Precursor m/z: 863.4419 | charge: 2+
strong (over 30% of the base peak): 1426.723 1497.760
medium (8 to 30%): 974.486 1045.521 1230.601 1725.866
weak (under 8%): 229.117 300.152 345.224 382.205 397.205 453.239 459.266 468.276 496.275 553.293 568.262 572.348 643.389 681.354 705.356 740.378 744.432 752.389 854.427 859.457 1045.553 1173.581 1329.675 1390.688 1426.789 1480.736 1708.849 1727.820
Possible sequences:
1. VEAPVGQADDTALNGIR, 99%
PTMs: none
Elemental formula: C72H120N22O27
Calculated monoisotopic mass: 1724.8693 Da
Matched intensity: 93%
Bond coverage: 13 of 16
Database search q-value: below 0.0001
Observed mass: 1724.869 Da
Stretches of unproven order: V1-E2, G15-R17
Peaks accounted for:
- b2, 229.117
- b3, 300.152
- y3, 345.224
- PVGQ internal, 382.205
- b4, 397.205
- y4, 459.266
- b5, 496.275
- b6, 553.293
- y5, 572.348
- y6, 643.389
- b7, 681.354
- y14-NH3++, 705.356
- y15-H2O++, 740.378
- y7, 744.432
- b8, 752.389
- parent-H2O++, 854.427
- y8, 859.457
- y9, 974.486
- y10, 1045.521
- y11, 1173.581
- y12, 1230.601
- y13, 1329.675
- y14, 1426.723
- y15-NH3, 1480.736
- y15, 1497.760
- parent, 1725.866

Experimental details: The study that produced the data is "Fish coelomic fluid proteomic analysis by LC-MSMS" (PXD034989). The study characterises the proteome of rainbow trout coelomic fluid and looks for proteins that explain why salmonid eggs stay viable after ovulation. Coelomic fluid from three salmonid species was compared with ovarian fluid from non-salmonid fishes. Rainbow trout coelomic fluid was also fractionated by gel filtration and anion exchange, and the fractions that preserved egg viability were analysed. Proteins were proteolysed with trypsin. Instrument = timsTOF Pro.